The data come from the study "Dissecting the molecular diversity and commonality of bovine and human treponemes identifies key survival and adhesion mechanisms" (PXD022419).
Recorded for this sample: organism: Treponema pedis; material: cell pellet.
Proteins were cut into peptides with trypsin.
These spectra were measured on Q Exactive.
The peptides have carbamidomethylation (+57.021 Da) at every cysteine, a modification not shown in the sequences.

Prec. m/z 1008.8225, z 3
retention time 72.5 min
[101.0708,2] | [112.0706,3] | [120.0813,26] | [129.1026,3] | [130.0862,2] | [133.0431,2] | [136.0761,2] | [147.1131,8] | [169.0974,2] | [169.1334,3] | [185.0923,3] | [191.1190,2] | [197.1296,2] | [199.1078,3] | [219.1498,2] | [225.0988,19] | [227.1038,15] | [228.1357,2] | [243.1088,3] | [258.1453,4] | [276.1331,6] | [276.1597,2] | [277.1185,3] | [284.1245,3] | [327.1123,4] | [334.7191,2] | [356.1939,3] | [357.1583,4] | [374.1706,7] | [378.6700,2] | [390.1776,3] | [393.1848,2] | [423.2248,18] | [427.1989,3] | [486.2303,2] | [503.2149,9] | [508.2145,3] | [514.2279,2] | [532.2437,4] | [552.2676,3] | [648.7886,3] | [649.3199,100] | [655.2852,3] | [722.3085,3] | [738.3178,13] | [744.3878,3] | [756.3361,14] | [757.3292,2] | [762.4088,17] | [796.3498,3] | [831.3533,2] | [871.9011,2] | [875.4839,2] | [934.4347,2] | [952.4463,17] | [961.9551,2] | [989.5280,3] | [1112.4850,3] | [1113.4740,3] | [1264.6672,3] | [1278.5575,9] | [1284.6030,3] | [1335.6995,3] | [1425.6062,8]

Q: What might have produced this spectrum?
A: SHPADFTPVCTTEFVAFQNLLPEFEK (0.99)

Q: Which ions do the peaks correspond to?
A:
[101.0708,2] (imm Q) | [112.0706,3] (?) | [120.0813,26] (imm F) | [129.1026,3] (y(1)-H2O) | [130.0862,2] (y(1)-NH3) | [133.0431,2] (imm C(cam)) | [136.0761,2] (?) | [147.1131,8] (y(1)) | [169.0974,2] (internal PA) | [169.1334,3] (internal PV-CO) | [185.0923,3] (?) | [191.1190,2] (?) | [197.1296,2] (internal PV) | [199.1078,3] (internal TP) | [219.1498,2] (?) | [225.0988,19] (b(2)) | [227.1038,15] (internal PE) | [228.1357,2] (internal NL) | [243.1088,3] (internal QN) | [258.1453,4] (y(2)-H2O) | [276.1331,6] (internal FQ) | [276.1597,2] (y(2)) | [277.1185,3] (internal EF) | [284.1245,3] (internal PAD) | [327.1123,4] (?) | [334.7191,2] (?) | [356.1939,3] (internal QNL) | [357.1583,4] (internal PVC) | [374.1706,7] (internal PEF) | [378.6700,2] (b(7)^2) | [390.1776,3] (internal FQN) | [393.1848,2] (b(4)) | [423.2248,18] (y(3)) | [427.1989,3] (b(8)^2) | [486.2303,2] (?) | [503.2149,9] (internal PEFE) | [508.2145,3] (b(5)) | [514.2279,2] (?) | [532.2437,4] (internal PADFT) | [552.2676,3] (y(4)) | [648.7886,3] (b(12)-H2O^2) | [649.3199,100] (y(5)) | [655.2852,3] (b(6)) | [722.3085,3] (b(13)^2) | [738.3178,13] (b(7)-H2O) | [744.3878,3] (y(6)-H2O) | [756.3361,14] (b(7)) | [757.3292,2] (?) | [762.4088,17] (y(6)) | [796.3498,3] (?) | [831.3533,2] (?) | [871.9011,2] (b(16)-H2O^2) | [875.4839,2] (y(7)) | [934.4347,2] (b(9)-H2O) | [952.4463,17] (b(9)) | [961.9551,2] (?) | [989.5280,3] (y(8)) | [1112.4850,3] (b(10)) | [1113.4740,3] (?) | [1264.6672,3] (y(10)) | [1278.5575,9] (?) | [1284.6030,3] (?) | [1335.6995,3] (y(11)) | [1425.6062,8] (b(13)-H2O)

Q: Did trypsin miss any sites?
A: Missed sites: 0.

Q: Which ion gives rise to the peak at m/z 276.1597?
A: It is y(2) at m/z 276.1597: the last 2 residues (EK), charge 1+.

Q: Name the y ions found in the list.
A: y1, y2, y3, y4, y5, y6, y7, y8, y10 and y11.